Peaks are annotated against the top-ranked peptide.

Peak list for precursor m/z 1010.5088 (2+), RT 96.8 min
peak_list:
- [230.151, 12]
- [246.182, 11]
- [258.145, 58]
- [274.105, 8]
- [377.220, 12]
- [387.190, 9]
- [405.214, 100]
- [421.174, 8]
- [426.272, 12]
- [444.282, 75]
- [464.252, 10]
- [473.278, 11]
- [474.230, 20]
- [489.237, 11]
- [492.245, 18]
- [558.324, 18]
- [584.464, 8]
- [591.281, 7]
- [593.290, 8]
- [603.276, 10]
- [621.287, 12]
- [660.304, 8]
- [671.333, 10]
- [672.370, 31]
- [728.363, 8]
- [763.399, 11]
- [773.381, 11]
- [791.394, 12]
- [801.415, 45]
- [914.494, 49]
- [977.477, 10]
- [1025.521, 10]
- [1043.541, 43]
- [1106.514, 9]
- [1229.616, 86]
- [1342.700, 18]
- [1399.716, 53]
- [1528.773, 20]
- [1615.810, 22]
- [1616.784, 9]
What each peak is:
m/z 246.182: y2+
m/z 444.282: y4+
m/z 558.324: y5+
m/z 672.370: y6+
m/z 801.415: y7+
m/z 914.494: y8+
m/z 1043.541: y9+
m/z 1229.616: y10+
m/z 1342.700: y11+
m/z 1399.716: y12+
m/z 1528.773: y13+
m/z 1615.810: y14+
m/z 258.145: b2+
m/z 405.214: b3+
m/z 492.245: b4+
m/z 621.287: b5+
m/z 791.394: b7+
m/z 977.477: b8+
m/z 489.237: b8++
m/z 1106.514: b9+
m/z 426.272: y4-H2O+
m/z 1025.521: y9-H2O+
m/z 474.230: b4-H2O+
m/z 603.276: b5-H2O+
m/z 660.304: b6-H2O+
m/z 773.381: b7-H2O+
m/z 230.151: a2+
m/z 377.220: a3+
m/z 464.252: a4+
m/z 593.290: a5+
m/z 763.399: a7+
m/z 274.105: int SEG
m/z 387.190: int SEGL
m/z 421.174: int GFSE
Potential peptides: {"K(lac)GFSEGLWEIENNPTVK": "75%"}
Measured neutral mass: 2019.003 Da

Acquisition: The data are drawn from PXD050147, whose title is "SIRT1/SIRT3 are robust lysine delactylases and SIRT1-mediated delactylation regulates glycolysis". The sample derives from Homo sapiens. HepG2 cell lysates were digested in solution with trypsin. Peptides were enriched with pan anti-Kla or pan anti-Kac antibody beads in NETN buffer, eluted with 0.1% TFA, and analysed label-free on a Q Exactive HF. Recorded for this sample: strain: HepG2; material: cells; health: hepatoblastoma; genotype: SIRT1 knockout; extract: lysine lactylation peptide enrichment (pan anti-Kla). Proteins were cut into peptides with trypsin. Instrument: Q Exactive HF, HCD.